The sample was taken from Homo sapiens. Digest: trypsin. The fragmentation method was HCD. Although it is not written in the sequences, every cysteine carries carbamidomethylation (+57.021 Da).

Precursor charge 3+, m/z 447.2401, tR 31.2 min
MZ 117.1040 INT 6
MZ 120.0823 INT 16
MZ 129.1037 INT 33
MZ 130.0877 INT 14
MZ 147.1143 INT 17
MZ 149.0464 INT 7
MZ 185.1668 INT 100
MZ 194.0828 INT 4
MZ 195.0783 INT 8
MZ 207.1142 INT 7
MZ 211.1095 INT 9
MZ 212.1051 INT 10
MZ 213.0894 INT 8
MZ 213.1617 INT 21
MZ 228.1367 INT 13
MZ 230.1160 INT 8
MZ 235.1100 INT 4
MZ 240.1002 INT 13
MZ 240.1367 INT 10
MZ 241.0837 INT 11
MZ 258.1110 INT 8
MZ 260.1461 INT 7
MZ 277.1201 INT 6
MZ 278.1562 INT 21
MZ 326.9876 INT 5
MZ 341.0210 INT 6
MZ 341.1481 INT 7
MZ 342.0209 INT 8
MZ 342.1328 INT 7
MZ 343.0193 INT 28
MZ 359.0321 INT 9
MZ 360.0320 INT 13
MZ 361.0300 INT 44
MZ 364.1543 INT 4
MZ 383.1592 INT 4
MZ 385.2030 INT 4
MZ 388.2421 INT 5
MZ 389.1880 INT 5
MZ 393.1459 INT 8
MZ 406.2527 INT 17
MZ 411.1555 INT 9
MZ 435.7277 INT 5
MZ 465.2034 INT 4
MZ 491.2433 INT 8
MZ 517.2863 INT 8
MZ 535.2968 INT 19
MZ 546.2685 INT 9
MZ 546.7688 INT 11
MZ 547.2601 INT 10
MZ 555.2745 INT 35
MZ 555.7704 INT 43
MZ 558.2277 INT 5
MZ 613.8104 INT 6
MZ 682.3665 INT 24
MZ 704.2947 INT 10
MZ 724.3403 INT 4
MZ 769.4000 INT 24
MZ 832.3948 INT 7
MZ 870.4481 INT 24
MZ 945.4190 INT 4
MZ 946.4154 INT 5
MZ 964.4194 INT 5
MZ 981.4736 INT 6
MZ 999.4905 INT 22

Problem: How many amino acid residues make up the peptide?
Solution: The peptide has 11 residues.

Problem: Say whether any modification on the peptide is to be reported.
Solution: No, there is none to report.

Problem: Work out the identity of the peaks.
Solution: 147.1143 [y1], 278.1562 [y2], 406.2527 [y3], 535.2968 [y4], 682.3665 [y5], 769.4000 [y6], 385.2030 [y6²⁺], 870.4481 [y7], 435.7277 [y7²⁺], 999.4905 [y8], 613.8104 [y10²⁺], 213.1617 [b2], 129.1037 [y1-H2O], 130.0877 [y1-NH3], 260.1461 [y2-H2O], 388.2421 [y3-H2O], 517.2863 [y4-H2O], 981.4736 [y8-H2O], 491.2433 [y8-H2O²⁺], 555.2745 [y9-H2O²⁺], 555.7704 [y9-NH3²⁺], 185.1668 [a2], 207.1142 [internal SF-CO], 228.1367 [internal VQ], 230.1160 [internal QE-CO], 235.1100 [internal SF], 240.1002 [internal QE-H2O], 258.1110 [internal QE], 277.1201 [internal FE], 364.1543 [internal SFE], 389.1880 [internal EKM], 465.2034 [internal ETSF], 120.0823 [imm. F]

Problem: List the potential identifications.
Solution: IVQETSFEKMK (confidence 99%)